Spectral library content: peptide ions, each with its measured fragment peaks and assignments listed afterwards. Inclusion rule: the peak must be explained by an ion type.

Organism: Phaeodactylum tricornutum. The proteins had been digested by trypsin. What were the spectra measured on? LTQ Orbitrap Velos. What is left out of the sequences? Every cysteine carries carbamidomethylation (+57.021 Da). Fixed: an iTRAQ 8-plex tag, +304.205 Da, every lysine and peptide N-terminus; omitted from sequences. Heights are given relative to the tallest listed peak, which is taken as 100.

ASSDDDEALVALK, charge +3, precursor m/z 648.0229
Mz = 1208.56 y = 33 label = b9, Mz = 1095.47 y = 100 label = b8, Mz = 1024.43 y = 43 label = b7, Mz = 895.39 y = 31 label = b6, Mz = 780.37 y = 12 label = b5, Mz = 734.50 y = 29 label = y4, Mz = 665.34 y = 7 label = b4, Mz = 635.44 y = 72 label = y3,
Mz = 564.40 y = 54 label = y2, Mz = 463.28 y = 7 label = b2, Mz = 451.32 y = 82 label = y1, Mz = 376.25 y = 21 label = b1, Mz = 305.21 y = 17 label = whole tag, Mz = 245.08 y = 8 label = internal-DE, Mz = 171.11 y = 5 label = internal-VA, Mz = 102.06 y = 17 label = imm. E
Confidence: secure, 99%